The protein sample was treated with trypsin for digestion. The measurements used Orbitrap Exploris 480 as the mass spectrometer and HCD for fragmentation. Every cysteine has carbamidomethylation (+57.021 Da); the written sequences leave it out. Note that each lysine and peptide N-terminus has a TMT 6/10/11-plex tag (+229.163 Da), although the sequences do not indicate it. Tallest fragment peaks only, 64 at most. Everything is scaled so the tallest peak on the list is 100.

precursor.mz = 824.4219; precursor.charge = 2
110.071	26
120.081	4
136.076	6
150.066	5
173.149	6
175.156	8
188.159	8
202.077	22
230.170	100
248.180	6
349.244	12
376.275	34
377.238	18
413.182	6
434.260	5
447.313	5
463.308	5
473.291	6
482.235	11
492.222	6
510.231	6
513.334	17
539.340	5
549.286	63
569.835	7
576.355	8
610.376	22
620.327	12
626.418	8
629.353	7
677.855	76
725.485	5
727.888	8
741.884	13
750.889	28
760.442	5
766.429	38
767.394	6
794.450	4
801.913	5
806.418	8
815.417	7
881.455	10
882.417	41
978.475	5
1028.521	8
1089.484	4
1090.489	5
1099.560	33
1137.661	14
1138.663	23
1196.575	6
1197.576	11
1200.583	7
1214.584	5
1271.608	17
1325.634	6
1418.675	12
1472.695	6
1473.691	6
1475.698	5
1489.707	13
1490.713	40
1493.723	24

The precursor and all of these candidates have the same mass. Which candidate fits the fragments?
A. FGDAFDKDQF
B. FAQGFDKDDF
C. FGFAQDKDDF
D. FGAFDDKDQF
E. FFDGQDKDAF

The answer is FGDAFDKDQF, option A. Match counts for b and y ions: 14 for A, 4 for B, 5 for C, 10 for D and 3 for E.

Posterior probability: 99%
What each peak is: 120.081: imm(F); 230.170: tag ion; 349.244: a1; 377.238: b1; 434.260: b2; 473.291: int. DK; 549.286: b3; 620.327: b4; 677.855: b8^2; 741.884: b9^2; 766.429: y4; 767.394: b5; 815.417: prec-H2O^2; 881.455: y5; 882.417: b6; 1028.521: y6; 1099.560: y7; 1196.575: y8-H2O; 1214.584: y8; 1271.608: y9